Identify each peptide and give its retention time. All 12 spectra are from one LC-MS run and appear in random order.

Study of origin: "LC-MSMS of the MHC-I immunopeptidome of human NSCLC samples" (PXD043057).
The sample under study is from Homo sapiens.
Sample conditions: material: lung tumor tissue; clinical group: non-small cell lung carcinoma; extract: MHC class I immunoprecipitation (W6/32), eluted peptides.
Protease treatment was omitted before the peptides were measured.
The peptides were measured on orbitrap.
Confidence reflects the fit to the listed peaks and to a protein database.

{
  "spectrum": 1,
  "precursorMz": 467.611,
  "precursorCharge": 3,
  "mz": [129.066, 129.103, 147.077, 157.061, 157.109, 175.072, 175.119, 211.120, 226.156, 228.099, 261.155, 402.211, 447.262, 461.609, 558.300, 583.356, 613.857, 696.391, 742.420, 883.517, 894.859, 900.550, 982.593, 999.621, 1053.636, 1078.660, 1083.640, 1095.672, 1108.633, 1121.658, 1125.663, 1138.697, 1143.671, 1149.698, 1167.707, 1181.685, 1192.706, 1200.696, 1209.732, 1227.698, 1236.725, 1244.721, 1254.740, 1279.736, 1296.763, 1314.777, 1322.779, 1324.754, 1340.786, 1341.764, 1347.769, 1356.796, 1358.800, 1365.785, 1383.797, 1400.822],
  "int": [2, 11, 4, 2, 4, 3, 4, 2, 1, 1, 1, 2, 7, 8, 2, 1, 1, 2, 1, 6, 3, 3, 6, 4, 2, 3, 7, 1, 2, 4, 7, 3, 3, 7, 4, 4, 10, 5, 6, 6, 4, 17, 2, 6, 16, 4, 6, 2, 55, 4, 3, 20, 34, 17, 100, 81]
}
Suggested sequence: SSARVGLARARTR (99%)
Ion assignments: a2 = 147.077, b2-H2O = 157.061, y1-H2O = 157.109, b2 = 175.072, y1 = 175.119, b3-H2O = 228.099, b4 = 402.211, p-H2O+++ = 461.609, b6 = 558.300, b12++ = 613.857, b8 = 742.420, y8-NH3 = 883.517, y8 = 900.550, y9-NH3 = 982.593, y9 = 999.621, b11-NH3 = 1108.633, b11 = 1125.663, y10-NH3 = 1138.697, y11-NH3 = 1209.732, y12-NH3 = 1296.763, p = 1400.822
tR = 18.9 min

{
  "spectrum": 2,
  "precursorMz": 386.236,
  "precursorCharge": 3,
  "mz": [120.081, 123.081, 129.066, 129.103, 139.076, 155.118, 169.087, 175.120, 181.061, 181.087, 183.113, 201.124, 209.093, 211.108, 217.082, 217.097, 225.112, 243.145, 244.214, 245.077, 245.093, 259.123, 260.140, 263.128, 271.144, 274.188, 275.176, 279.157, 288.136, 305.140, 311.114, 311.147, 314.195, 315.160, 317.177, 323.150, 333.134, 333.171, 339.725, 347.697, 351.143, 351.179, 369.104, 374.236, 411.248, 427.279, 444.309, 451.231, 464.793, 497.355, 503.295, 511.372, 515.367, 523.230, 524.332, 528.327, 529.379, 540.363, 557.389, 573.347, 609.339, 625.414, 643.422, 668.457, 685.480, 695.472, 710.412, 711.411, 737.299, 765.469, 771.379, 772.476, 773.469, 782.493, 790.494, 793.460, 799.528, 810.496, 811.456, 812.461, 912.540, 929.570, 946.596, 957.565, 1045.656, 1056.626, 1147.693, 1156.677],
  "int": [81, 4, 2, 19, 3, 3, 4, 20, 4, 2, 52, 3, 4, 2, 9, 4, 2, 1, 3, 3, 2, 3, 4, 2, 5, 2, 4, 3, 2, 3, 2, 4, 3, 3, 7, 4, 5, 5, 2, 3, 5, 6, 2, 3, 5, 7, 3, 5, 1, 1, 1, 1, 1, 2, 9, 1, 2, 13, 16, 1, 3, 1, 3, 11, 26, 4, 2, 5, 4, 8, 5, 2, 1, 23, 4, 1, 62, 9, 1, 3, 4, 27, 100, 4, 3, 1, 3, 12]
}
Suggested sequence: [-17.0265]-QVFNKLIRR (99%)
Ion assignments: immonium F = 120.081, y1 = 175.120, a2 = 183.113, b2 = 211.108, internal NK = 243.145, y2-NH3 = 314.195, y3-NH3 = 427.279, y3 = 444.309, internal FNKL = 503.295, internal KLIR = 511.372, y4-NH3 = 540.363, y4 = 557.389, y5-NH3 = 668.457, y5 = 685.480, y6 = 799.528, y7-NH3 = 929.570, y7 = 946.596, y8 = 1045.656
tR = 80.8 min

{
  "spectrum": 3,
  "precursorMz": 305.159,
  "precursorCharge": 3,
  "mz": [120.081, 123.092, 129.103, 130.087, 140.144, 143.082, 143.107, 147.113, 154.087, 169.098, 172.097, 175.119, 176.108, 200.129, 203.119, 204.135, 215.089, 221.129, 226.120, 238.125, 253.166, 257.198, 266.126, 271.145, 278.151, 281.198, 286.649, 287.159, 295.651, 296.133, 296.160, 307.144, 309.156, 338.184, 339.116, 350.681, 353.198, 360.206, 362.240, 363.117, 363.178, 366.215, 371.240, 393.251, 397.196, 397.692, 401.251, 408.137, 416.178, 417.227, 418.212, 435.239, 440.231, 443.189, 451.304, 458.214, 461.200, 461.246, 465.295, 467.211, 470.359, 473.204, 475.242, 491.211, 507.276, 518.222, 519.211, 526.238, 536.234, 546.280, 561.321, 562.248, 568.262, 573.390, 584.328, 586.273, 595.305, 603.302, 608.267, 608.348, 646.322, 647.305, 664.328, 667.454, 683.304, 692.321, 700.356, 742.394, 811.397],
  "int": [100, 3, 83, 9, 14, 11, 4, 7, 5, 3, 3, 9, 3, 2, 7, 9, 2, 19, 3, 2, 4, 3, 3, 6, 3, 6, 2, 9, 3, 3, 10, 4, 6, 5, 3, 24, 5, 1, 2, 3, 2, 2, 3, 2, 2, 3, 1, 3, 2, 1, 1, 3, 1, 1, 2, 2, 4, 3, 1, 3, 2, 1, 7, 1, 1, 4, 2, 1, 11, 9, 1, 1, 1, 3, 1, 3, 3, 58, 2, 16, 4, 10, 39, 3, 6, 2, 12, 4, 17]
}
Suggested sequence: AAAPGAHYR (99%)
Ion assignments: b2 = 143.082, y1 = 175.119, internal APG = 226.120, y3++ = 238.125, internal GAH = 266.126, y2 = 338.184, y6++ = 350.681, internal PGAH = 363.178, y3-NH3 = 458.214, y3 = 475.242, y4 = 546.280, y5-NH3 = 586.273, y5 = 603.302, y6 = 700.356
tR = 16.2 min

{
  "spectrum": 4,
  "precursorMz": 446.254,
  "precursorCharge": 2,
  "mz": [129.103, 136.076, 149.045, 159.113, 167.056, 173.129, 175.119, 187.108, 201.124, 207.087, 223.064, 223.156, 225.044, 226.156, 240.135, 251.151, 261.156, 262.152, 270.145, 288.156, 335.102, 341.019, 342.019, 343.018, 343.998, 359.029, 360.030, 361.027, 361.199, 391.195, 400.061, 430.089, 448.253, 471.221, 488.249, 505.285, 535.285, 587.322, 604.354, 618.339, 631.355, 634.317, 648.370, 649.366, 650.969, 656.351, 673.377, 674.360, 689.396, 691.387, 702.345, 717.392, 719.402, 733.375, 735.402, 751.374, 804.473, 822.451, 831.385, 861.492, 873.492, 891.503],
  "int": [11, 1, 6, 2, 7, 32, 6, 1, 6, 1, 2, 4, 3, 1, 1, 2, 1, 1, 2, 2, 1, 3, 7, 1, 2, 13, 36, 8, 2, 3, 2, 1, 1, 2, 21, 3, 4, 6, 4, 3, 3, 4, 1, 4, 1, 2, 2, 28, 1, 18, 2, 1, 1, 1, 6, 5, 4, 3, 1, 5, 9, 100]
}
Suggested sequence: SISVSRSR (99%)
Ion assignments: a2 = 173.129, y1 = 175.119, b2 = 201.124, y2 = 262.152, b3-H2O = 270.145, b3 = 288.156, y4 = 505.285, y5-NH3 = 587.322, y5 = 604.354, y6-H2O = 673.377, y6-NH3 = 674.360, a7 = 689.396, y6 = 691.387, b7 = 717.392, y7 = 804.473, p = 891.503
tR = 19.7 min

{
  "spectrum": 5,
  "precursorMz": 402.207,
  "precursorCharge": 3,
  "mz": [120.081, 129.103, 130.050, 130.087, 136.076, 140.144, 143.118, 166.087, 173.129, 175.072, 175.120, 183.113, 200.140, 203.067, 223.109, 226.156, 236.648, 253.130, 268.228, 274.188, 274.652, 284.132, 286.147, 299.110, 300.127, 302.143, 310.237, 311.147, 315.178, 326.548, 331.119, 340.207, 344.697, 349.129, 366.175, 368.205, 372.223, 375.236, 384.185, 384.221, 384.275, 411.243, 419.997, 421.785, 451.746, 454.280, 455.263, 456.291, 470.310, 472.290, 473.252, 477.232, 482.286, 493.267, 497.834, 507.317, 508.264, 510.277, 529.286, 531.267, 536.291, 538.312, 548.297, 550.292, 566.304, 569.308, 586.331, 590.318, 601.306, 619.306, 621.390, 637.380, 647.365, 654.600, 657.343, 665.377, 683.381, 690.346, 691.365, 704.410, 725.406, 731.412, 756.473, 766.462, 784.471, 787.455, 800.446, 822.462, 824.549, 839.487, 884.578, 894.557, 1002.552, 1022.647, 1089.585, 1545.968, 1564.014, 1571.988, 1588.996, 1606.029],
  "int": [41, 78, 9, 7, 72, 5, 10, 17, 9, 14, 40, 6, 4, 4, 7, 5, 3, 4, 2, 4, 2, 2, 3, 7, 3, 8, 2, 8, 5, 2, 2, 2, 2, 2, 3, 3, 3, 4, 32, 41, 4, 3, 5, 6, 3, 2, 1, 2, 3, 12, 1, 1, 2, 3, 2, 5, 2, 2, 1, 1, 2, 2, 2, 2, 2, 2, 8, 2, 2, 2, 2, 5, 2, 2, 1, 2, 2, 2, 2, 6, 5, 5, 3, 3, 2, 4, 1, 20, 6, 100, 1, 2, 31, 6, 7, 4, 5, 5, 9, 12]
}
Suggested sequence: DSYPRNPTVR (99%)
Ion assignments: immonium Y = 136.076, a2 = 175.072, y1 = 175.120, b2 = 203.067, y4++ = 236.648, y2 = 274.188, internal PRN = 368.205, y3 = 375.236, y7-H2O++ = 411.243, y4-H2O = 454.280, y4-NH3 = 455.263, y4 = 472.290, y8-NH3++ = 493.267, internal YPRN = 531.267, y9-H2O++ = 536.291, internal PRNPT = 566.304, y5-NH3 = 569.308, y5 = 586.331, internal PRNPTV = 665.377, y6-NH3 = 725.406, y7-NH3 = 822.462, y7 = 839.487, y8 = 1002.552, y9 = 1089.585
tR = 28.7 min

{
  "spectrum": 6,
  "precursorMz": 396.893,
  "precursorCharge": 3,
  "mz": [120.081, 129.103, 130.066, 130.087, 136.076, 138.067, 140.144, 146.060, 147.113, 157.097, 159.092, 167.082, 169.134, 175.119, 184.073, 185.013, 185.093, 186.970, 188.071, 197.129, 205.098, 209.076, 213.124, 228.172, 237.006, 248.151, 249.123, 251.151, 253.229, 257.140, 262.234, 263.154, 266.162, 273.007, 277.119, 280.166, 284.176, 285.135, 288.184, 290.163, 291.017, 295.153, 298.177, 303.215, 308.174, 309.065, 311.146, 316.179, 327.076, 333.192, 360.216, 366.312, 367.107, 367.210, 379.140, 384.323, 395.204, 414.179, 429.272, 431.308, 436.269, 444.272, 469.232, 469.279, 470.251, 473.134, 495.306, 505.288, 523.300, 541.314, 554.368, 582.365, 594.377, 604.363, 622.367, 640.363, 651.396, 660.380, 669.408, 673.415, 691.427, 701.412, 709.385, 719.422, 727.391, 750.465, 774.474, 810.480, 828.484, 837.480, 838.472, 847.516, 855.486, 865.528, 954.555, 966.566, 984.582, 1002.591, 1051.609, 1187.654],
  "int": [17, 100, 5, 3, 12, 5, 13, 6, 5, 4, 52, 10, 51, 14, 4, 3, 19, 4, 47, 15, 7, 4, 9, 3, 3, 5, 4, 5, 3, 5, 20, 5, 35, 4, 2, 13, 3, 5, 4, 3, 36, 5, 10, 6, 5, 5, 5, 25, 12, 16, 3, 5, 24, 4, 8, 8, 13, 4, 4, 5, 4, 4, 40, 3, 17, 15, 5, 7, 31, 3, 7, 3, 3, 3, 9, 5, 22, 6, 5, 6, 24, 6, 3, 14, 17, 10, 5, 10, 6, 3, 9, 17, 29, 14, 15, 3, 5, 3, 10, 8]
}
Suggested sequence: HPVKSGIHKW (99%)
Ion assignments: immonium W = 159.092, y1 = 205.098, internal GIH = 308.174, b3-H2O = 316.179, y2 = 333.192, b7++ = 360.216, internal SGIH = 395.204, internal GIHK = 436.269, b4-H2O = 444.272, internal PVKSG = 469.279, y3 = 470.251, internal PVKSGI = 582.365, y5 = 640.363, a7 = 691.427, b7-H2O = 701.412, y6-H2O = 709.385, b7 = 719.422, y6 = 727.391, y7-H2O = 837.480, b8-H2O = 838.472, y7 = 855.486, y8 = 954.555, b9-H2O = 966.566, b9 = 984.582, y9 = 1051.609
tR = 27.3 min

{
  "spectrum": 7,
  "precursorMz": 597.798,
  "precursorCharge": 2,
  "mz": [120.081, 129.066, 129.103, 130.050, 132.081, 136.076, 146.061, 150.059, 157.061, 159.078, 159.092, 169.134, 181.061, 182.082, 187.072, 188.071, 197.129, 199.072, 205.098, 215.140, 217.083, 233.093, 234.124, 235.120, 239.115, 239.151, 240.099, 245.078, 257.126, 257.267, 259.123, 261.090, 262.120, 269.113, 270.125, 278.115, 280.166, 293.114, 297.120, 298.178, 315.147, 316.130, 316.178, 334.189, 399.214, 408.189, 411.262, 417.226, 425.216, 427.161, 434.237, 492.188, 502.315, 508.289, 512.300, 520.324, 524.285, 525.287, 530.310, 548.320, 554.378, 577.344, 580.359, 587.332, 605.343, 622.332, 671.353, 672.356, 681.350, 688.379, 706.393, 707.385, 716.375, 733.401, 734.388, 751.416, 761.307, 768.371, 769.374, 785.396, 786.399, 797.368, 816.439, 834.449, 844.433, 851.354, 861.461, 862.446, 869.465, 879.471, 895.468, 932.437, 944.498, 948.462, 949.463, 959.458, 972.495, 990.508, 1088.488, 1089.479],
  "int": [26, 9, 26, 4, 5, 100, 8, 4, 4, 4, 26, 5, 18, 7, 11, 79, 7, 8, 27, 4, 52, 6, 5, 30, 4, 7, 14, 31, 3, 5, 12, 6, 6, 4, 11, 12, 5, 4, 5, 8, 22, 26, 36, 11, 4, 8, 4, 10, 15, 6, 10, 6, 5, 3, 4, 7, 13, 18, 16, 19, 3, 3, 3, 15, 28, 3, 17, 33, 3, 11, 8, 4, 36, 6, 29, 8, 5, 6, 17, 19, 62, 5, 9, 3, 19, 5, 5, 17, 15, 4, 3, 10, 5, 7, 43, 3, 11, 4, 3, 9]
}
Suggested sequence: HPVTLGEQQW (99%)
Ion assignments: immonium W = 159.092, y1 = 205.098, b2 = 235.120, internal PVT-H2O = 280.166, internal PVT = 298.178, y2-H2O = 315.147, y2-NH3 = 316.130, b3-H2O = 316.178, b3 = 334.189, internal PVTL = 411.262, b4-H2O = 417.226, a5 = 520.324, b5-H2O = 530.310, b5 = 548.320, a6 = 577.344, b6-H2O = 587.332, b6 = 605.343, a7 = 706.393, b7-H2O = 716.375, b7 = 734.388, a8 = 834.449, b8-H2O = 844.433, b8 = 862.446, b9-H2O = 972.495, b9 = 990.508
tR = 73.9 min

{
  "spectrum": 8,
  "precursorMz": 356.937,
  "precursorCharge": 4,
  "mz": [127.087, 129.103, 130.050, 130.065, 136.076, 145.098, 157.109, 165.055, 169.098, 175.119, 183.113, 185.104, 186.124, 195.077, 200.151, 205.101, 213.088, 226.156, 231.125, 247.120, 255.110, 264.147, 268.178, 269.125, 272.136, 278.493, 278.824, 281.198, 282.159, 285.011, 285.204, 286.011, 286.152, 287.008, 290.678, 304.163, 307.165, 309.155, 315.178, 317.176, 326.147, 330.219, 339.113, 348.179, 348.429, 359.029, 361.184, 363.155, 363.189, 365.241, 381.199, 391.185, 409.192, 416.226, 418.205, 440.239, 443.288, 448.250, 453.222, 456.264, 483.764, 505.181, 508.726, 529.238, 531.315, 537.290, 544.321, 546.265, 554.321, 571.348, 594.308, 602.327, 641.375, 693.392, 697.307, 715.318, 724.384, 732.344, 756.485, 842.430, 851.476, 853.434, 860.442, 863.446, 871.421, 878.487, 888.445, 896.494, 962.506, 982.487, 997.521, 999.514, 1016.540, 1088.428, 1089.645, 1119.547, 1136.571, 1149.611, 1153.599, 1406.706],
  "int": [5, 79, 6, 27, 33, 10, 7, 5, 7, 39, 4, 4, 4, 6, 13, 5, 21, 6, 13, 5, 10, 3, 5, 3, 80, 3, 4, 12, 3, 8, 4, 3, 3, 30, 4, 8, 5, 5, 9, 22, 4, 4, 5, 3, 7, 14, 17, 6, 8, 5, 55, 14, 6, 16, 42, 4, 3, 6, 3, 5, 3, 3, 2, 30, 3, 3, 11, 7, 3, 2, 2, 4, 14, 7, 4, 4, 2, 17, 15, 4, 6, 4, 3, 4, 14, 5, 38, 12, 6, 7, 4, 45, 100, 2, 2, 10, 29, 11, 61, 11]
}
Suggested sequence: RDHKRWQGGER (99%)
Ion assignments: y1-H2O = 157.109, y1 = 175.119, b3++ = 205.101, b2-NH3 = 255.110, b2 = 272.136, internal KR = 285.204, y2-H2O = 286.152, y2 = 304.163, y3 = 361.184, a3 = 381.199, b3-H2O = 391.185, b3 = 409.192, y4 = 418.205, b6++ = 440.239, y5-NH3 = 529.238, b4 = 537.290, y5 = 546.265, b5 = 693.392, y6-NH3 = 715.318, y6 = 732.344, y7-NH3 = 871.421, y7 = 888.445, y8-NH3 = 999.514, y8 = 1016.540, y9-NH3 = 1136.571, y9 = 1153.599
tR = 13.5 min

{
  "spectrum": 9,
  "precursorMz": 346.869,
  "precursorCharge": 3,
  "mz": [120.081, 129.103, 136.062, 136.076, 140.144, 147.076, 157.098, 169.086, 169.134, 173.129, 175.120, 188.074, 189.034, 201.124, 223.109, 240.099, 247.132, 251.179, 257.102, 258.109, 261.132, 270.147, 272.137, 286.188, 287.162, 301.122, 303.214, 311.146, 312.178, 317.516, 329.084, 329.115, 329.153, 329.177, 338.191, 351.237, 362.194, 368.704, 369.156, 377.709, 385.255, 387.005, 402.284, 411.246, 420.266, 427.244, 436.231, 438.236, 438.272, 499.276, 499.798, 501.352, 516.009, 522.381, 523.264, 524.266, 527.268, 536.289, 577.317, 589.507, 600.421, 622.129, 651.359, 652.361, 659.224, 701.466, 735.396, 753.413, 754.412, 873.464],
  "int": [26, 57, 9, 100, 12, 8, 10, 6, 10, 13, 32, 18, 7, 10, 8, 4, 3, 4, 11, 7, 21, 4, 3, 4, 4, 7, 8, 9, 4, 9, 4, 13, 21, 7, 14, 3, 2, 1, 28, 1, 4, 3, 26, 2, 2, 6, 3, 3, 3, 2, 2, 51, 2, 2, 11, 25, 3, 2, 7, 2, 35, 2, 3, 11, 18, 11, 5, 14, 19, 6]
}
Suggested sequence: YSSTVVVKR (99%)
Ion assignments: immonium Y = 136.076, y1 = 175.120, a2 = 223.109, y4++ = 251.179, y2-NH3 = 286.188, y2 = 303.214, y6++ = 351.237, y3-NH3 = 385.255, y3 = 402.284, y8++ = 438.272, y4 = 501.352, y5 = 600.421, y6 = 701.466
tR = 27.5 min

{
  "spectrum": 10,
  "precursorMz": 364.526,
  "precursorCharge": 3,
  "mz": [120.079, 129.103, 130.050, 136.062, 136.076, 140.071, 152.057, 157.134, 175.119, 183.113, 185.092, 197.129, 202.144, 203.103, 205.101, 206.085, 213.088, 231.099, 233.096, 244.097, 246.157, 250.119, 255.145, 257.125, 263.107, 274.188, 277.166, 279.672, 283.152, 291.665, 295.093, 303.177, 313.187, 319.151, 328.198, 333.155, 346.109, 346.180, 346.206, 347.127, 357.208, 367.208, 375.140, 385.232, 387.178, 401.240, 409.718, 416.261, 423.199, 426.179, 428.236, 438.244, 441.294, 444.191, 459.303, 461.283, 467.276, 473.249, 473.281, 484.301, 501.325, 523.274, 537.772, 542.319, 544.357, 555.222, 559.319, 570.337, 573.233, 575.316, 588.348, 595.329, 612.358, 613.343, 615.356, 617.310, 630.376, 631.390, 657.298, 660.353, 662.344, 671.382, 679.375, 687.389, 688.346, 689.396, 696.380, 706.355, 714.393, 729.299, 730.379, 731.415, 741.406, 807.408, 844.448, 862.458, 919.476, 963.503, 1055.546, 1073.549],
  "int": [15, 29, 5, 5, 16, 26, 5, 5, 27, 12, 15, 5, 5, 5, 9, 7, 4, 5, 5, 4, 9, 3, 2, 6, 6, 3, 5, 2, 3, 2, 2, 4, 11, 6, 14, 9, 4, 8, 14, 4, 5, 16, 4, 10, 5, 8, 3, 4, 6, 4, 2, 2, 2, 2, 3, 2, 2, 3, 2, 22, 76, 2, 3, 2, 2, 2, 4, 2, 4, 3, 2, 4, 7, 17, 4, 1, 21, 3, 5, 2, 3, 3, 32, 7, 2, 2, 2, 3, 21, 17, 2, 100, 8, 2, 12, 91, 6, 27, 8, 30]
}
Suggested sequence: QTMTEVRAR (99%)
Ion assignments: y1 = 175.119, internal TE-CO = 203.103, internal TM-CO = 205.101, b2-NH3 = 213.088, internal TE = 231.099, internal TM = 233.096, y2 = 246.157, a3 = 333.155, y6-H2O++ = 357.208, y3-NH3 = 385.232, b4-H2O = 444.191, y8-H2O++ = 473.249, y4-NH3 = 484.301, y4 = 501.325, b5-H2O = 573.233, y5-H2O = 612.358, y5-NH3 = 613.343, y5 = 630.376, y6-NH3 = 714.393, y6 = 731.415, y7-H2O = 844.448, y7 = 862.458, y8 = 963.503
tR = 22.3 min

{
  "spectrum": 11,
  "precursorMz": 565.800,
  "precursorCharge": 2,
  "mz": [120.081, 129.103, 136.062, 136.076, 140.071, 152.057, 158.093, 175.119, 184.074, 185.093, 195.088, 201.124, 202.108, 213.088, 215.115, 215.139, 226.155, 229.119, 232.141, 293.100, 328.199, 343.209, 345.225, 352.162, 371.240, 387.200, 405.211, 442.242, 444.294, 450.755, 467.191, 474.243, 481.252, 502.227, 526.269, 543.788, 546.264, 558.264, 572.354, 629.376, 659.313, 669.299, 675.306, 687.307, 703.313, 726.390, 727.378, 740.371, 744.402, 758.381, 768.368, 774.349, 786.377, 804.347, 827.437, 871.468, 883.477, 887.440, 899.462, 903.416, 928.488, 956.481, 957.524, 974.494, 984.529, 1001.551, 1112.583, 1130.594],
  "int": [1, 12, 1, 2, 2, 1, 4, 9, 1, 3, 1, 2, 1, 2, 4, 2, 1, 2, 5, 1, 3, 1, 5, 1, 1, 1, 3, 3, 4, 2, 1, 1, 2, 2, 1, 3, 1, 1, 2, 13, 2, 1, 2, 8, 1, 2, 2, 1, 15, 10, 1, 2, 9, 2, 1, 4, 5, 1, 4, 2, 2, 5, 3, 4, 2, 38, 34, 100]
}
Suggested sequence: ETRDGQVLGR (99%)
Ion assignments: y1-NH3 = 158.093, y1 = 175.119, b2-H2O = 213.088, y2-NH3 = 215.115, y2 = 232.141, y3-NH3 = 328.199, y3 = 345.225, b3 = 387.200, y8-NH3++ = 442.242, y4 = 444.294, y8++ = 450.755, b4 = 502.227, y5 = 572.354, y6 = 629.376, a6 = 659.313, b6-H2O = 669.299, b6 = 687.307, y7-H2O = 726.390, y7-NH3 = 727.378, y7 = 744.402, a7 = 758.381, b7-H2O = 768.368, b7 = 786.377, a8 = 871.468, y8-NH3 = 883.477, b8 = 899.462, a9 = 928.488, b9 = 956.481, y9-NH3 = 984.529, y9 = 1001.551, p = 1130.594
tR = 24.6 min

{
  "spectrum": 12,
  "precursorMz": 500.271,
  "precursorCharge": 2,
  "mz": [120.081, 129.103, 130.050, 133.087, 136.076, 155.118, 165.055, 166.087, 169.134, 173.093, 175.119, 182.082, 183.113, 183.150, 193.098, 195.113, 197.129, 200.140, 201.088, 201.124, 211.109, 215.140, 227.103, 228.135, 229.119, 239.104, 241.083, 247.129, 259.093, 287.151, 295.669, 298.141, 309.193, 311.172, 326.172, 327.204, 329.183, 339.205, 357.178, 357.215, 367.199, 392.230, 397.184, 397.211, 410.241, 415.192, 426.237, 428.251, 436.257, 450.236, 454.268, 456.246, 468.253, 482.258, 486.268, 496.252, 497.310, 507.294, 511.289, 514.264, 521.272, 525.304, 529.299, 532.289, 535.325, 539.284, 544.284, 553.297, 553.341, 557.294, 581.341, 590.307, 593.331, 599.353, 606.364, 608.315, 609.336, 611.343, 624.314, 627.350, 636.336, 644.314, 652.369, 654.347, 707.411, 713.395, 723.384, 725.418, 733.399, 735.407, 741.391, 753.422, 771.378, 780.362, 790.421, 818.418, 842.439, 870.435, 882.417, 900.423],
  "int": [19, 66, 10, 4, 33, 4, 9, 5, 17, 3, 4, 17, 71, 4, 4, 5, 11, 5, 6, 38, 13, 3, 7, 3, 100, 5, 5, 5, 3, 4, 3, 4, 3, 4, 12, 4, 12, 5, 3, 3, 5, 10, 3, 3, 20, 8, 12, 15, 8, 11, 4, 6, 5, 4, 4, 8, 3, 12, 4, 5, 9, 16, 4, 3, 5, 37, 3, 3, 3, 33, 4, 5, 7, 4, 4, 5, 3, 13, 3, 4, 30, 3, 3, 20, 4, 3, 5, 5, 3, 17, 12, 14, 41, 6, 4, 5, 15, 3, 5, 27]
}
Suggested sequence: EVKAEPVEV (95%); or DLKAPEVDI (5%)
The evidence is split between these peptides.
Ion assignments (top candidate): a2 = 201.124, b2-H2O = 211.109, b2 = 229.119, y2 = 247.129, internal AEP = 298.141, internal KAE-H2O = 311.172, internal EPV = 326.172, internal KAE = 329.183, b3-H2O = 339.205, b3 = 357.215, internal AEPV = 397.211, b4-H2O = 410.241, internal KAEP = 426.237, b4 = 428.251, a5 = 529.299, b5-H2O = 539.284, b5 = 557.294, b6-H2O = 636.336, b6 = 654.347, a7 = 725.418, b7-H2O = 735.407, b7 = 753.422
tR = 49.6 min